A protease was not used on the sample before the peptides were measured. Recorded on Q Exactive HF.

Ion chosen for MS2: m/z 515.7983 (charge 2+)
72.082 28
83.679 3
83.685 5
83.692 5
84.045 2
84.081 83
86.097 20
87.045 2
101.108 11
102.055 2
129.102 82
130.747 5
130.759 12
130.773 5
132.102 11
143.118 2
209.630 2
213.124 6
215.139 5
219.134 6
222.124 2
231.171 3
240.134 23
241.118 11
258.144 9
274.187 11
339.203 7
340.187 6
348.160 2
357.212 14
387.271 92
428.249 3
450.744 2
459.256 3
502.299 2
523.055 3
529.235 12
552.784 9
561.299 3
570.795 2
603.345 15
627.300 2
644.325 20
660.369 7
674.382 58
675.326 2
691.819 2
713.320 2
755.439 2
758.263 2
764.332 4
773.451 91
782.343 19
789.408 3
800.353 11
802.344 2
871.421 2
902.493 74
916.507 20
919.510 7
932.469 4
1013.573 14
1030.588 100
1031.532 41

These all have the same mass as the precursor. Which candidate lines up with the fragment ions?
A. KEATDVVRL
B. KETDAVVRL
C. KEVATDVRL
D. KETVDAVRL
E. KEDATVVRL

C.

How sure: secure, 99%
Identified fragments: 132.102 = y1, 387.271 = y3, 502.299 = y4, 603.345 = y5, 674.382 = y6, 773.451 = y7, 902.493 = y8, 258.144 = b2, 357.212 = b3, 428.249 = b4, 644.325 = b6, 755.439 = y7-18, 240.134 = b2-18, 241.118 = b2-17, 339.203 = b3-18, 340.187 = b3-17, 627.300 = b6-17, 101.108 = a1, 1030.588 = prec, 72.082 = imm. V, 84.045 = imm. E-18, 84.081 = imm. K-17, 86.097 = imm. L/I, 102.055 = imm. E